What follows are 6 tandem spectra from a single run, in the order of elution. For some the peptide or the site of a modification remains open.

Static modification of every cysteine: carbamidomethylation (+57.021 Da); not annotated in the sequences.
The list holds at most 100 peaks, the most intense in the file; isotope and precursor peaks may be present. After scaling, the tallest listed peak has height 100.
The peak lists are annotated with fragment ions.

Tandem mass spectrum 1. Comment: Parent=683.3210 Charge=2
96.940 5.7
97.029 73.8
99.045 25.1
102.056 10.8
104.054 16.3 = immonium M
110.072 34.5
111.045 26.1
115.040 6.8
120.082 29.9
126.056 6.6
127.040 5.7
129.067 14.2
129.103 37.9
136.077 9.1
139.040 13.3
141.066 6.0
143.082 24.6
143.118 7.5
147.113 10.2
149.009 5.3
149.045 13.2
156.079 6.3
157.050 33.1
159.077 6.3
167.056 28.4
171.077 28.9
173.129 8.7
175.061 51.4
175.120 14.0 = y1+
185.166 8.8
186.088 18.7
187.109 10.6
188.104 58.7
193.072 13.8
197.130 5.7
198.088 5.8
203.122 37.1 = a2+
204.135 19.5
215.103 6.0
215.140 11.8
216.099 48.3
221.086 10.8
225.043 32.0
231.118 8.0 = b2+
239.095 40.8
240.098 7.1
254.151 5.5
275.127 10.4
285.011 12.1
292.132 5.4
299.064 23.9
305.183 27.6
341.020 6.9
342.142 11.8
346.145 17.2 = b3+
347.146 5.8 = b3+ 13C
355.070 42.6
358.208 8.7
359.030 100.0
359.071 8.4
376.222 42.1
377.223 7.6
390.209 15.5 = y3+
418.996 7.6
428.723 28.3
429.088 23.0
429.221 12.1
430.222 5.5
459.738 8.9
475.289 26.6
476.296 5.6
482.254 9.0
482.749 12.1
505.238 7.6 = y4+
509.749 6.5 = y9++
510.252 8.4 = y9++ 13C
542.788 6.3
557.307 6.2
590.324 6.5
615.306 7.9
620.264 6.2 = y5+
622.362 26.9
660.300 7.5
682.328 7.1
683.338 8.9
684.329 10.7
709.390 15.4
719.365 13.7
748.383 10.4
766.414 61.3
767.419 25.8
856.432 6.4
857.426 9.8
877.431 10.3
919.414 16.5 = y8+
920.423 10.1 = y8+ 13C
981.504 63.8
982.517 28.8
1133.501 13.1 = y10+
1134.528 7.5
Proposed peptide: MVDVGNKDDTNR selected as M+2
P(correct): 85%
Competing matches: none in contention
Species: Kuenenia stuttgartiensis; Order not shown by the fragments: M1-V2, G5-K7, T10-N11

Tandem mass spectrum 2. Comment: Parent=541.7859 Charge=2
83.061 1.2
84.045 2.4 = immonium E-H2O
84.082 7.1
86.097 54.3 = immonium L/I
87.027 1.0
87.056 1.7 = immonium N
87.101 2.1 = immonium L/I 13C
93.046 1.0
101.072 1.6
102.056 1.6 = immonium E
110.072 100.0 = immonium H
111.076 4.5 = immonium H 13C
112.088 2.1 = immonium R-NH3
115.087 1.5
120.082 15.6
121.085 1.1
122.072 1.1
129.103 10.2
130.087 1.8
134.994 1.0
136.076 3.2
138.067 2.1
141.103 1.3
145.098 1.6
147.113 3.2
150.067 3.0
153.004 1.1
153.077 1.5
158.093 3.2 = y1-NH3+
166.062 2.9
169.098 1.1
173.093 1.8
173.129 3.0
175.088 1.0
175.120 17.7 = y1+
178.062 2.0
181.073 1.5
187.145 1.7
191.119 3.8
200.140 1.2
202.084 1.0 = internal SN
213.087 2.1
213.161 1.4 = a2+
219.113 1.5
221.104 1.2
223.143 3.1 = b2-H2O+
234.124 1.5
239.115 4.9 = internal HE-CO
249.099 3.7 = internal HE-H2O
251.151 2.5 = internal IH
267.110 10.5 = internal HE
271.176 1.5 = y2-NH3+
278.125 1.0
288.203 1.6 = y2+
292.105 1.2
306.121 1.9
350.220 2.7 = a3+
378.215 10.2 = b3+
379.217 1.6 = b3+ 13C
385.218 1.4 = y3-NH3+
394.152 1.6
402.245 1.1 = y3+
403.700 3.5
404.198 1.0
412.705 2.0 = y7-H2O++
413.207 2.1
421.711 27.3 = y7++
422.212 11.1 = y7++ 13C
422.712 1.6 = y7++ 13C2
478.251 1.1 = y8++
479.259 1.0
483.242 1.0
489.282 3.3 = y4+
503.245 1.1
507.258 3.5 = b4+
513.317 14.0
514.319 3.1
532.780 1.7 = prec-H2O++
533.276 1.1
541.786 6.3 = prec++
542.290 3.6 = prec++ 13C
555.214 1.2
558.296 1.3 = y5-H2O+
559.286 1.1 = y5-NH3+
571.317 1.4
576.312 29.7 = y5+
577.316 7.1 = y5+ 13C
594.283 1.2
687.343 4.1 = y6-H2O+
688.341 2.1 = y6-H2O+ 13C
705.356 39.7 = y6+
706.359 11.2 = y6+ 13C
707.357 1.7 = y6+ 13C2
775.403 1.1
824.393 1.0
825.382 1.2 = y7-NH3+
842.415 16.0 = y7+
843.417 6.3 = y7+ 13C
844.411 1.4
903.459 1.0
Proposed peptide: [Formyl]-VIHESSNLR
P(correct): 90%
Competing matches: none in contention
Mass error: +5.2 ppm; Order not shown by the fragments: none

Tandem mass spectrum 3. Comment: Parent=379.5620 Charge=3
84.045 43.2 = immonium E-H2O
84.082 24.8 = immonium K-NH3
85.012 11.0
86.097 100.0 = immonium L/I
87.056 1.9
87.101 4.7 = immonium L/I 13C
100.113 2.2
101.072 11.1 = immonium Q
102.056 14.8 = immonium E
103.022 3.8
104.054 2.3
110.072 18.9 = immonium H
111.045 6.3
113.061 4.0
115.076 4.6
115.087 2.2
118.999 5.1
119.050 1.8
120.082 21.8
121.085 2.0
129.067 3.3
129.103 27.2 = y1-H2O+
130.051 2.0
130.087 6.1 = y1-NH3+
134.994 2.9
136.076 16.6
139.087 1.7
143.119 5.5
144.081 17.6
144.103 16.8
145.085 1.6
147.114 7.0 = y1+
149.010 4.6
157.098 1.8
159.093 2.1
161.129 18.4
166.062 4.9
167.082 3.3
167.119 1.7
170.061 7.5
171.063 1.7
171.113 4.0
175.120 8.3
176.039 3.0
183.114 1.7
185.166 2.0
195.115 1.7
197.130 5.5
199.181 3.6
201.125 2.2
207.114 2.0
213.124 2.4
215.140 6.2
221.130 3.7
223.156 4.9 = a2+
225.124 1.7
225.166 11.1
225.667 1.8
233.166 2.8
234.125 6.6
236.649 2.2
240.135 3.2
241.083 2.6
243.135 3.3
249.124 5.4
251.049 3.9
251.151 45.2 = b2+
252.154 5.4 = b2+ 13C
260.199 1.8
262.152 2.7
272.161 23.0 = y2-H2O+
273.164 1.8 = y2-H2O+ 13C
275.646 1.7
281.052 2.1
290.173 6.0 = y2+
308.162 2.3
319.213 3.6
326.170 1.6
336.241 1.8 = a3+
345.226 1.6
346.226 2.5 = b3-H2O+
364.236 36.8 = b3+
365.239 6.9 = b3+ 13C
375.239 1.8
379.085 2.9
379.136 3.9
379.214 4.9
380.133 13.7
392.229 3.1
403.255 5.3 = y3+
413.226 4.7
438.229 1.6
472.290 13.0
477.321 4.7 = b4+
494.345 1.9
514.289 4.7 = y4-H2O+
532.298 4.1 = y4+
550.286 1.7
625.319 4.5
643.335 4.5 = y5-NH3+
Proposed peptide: LHILQELE[Methyl]K
P(correct): 80%
Competing matches: LHILQELEK[Methyl] 10%
Species: Kuenenia stuttgartiensis

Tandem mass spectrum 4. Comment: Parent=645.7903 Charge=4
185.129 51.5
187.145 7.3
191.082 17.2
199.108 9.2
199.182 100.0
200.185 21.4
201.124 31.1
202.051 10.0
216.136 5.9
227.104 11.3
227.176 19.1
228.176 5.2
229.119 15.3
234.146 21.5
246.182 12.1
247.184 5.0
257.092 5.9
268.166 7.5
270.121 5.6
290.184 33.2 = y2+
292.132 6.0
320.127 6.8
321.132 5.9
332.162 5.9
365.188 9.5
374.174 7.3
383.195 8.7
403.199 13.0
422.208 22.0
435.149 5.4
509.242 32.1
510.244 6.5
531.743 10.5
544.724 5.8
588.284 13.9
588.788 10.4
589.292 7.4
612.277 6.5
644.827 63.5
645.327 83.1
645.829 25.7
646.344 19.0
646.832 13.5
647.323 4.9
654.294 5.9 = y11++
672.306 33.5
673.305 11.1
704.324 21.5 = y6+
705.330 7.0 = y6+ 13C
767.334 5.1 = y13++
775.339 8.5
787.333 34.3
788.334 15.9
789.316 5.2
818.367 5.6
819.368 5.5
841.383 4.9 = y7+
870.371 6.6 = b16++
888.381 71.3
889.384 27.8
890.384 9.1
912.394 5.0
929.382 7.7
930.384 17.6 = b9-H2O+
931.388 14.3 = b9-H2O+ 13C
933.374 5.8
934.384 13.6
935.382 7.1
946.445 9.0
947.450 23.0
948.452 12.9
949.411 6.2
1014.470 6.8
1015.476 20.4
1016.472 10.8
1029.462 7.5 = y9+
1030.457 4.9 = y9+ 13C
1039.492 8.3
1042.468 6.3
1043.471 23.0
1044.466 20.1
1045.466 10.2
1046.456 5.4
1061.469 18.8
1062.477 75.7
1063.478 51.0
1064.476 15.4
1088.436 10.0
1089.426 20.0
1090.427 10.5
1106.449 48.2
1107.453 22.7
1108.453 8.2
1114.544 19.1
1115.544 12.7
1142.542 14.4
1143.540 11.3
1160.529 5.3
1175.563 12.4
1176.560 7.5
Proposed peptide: MADTKNGETVPEFMSTHPSDDTR[Methyl]
P(correct): 30%
Competing matches: none in contention

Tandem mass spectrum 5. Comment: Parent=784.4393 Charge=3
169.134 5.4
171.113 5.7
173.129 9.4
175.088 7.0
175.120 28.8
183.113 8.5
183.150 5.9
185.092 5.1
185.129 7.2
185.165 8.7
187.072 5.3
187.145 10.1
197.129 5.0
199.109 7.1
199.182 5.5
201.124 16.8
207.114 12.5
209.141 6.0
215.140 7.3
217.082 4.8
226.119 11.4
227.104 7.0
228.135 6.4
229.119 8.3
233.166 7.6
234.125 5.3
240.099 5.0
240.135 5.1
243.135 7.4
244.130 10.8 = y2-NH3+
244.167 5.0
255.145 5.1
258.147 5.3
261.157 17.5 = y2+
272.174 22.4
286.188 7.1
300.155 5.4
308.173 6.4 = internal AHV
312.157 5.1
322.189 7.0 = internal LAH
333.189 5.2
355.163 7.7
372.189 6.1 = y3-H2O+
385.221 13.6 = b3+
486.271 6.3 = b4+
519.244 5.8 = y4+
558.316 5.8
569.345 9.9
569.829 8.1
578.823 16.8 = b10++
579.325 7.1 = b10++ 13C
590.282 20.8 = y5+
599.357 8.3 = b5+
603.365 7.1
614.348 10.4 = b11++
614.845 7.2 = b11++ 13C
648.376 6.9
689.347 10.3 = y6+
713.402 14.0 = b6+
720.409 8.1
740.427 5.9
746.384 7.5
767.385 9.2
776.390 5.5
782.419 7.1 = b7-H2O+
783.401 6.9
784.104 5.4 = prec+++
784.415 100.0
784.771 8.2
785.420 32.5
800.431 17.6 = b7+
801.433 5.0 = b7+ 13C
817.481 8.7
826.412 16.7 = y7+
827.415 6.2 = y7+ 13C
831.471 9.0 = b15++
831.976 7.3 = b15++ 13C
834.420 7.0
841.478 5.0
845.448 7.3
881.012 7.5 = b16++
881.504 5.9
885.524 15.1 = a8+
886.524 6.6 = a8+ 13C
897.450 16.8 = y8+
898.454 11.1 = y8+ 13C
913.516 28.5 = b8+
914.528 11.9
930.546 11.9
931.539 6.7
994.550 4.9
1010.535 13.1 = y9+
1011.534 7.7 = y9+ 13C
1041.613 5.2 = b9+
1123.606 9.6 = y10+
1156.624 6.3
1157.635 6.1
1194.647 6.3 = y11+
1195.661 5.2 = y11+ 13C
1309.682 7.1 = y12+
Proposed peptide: RLDTLNSLKDALLAHVAEENK selected as M+1
P(correct): 90%
Competing matches: none in contention
Species: Kuenenia stuttgartiensis; Order not shown by the fragments: R1-D3, N20-K21

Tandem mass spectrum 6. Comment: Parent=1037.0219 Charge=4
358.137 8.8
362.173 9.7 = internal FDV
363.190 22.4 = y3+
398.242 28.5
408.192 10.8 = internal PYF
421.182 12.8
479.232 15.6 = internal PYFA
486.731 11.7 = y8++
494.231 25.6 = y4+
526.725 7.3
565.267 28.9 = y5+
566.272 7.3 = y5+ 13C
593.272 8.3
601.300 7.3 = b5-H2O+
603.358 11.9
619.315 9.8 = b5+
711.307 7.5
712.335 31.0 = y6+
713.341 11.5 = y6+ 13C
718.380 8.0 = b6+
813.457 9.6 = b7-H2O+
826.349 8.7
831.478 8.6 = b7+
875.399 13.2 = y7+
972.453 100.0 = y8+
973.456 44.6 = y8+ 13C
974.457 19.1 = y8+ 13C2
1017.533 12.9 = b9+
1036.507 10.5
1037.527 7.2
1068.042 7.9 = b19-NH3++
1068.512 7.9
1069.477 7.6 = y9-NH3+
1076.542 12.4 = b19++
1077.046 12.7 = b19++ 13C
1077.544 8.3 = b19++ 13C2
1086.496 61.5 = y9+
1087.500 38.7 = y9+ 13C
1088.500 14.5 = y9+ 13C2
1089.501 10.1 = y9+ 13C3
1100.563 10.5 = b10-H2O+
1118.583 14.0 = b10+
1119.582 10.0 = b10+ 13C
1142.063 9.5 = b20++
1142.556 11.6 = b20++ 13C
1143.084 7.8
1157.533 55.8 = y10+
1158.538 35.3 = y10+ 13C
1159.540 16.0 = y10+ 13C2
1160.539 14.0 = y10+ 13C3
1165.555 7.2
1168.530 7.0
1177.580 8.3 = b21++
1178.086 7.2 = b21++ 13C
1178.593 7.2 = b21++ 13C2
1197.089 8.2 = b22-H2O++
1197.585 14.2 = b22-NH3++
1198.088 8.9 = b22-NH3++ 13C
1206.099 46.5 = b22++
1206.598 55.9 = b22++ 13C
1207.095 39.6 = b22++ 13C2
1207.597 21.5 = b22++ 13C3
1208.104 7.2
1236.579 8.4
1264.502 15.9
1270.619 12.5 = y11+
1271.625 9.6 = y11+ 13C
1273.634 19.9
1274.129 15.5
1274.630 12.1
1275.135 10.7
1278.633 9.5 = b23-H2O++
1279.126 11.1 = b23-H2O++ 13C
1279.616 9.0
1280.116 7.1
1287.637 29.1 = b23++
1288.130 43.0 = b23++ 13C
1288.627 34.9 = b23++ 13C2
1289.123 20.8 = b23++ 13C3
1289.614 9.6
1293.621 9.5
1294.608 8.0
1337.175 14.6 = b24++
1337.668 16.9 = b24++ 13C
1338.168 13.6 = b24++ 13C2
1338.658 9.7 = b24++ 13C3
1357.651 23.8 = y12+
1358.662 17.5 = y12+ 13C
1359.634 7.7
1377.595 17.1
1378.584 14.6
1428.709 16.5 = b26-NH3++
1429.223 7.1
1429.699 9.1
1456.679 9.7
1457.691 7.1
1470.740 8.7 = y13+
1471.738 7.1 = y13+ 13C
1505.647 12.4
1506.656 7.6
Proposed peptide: EVKFDVLGETPLLCNVHAEMAGYVLSLANPYFAMTDK selected as M+2
P(correct): 99%
Competing matches: none in contention
Order not shown by the fragments: E1-D5, G8-E9, P11-E19, T35-K37

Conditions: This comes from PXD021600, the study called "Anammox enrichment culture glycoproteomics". Species in the dataset: Candidatus Kuenenia stuttgartensis and Candidatus Brocadia sapporoensis. The sample: material: enrichment culture biomass. Digestion of the proteins employed trypsin. Instrument and fragmentation method: Q Exactive, HCD.